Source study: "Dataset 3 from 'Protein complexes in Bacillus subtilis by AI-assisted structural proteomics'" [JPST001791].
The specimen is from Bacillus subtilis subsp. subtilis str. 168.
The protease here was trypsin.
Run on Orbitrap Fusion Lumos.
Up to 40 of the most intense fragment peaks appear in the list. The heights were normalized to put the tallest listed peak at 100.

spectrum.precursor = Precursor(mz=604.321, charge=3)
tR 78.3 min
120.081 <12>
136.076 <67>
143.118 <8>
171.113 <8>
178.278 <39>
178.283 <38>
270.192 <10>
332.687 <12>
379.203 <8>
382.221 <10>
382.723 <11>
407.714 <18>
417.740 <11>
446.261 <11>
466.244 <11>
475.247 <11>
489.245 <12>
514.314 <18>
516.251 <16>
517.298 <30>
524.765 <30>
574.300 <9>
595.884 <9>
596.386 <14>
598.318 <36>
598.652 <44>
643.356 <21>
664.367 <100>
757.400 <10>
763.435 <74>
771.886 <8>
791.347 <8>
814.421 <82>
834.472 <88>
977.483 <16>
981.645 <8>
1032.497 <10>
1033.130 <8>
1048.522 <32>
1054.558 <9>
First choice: RLPFENGYAVFAGLEK, probability 99%
Bonds covered: 10 of 15 | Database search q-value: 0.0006 | Protein match: Nicotinate phosphoribosyltransferase (pncB, O32090) | Protein positions: 44-59 | Organism: Bacillus subtilis | Order not fixed by the main ion series: R1-L2, P3-F4, G13-K16
Ion assignments:
* 446.261 = y4
* 517.298 = y5
* 664.367 = y6
* 332.687 = y6^2+
* 763.435 = y7
* 382.221 = y7^2+
* 834.472 = y8
* 417.740 = y8^2+
* 1054.558 = y10
* 270.192 = b2
* 514.314 = b4
* 643.356 = b5
* 757.400 = b6
* 379.203 = b6^2+
* 814.421 = b7
* 407.714 = b7^2+
* 977.483 = b8
* 489.245 = b8^2+
* 1048.522 = b9
* 524.765 = b9^2+
* 574.300 = b10^2+
* 516.251 = b9-NH3^2+
* 598.318 = precursor-H2O^3+
* 598.652 = precursor-NH3^3+
* 143.118 = internal-AV-CO
* 171.113 = internal-AV
* 120.081 = F immonium
* 136.076 = Y immonium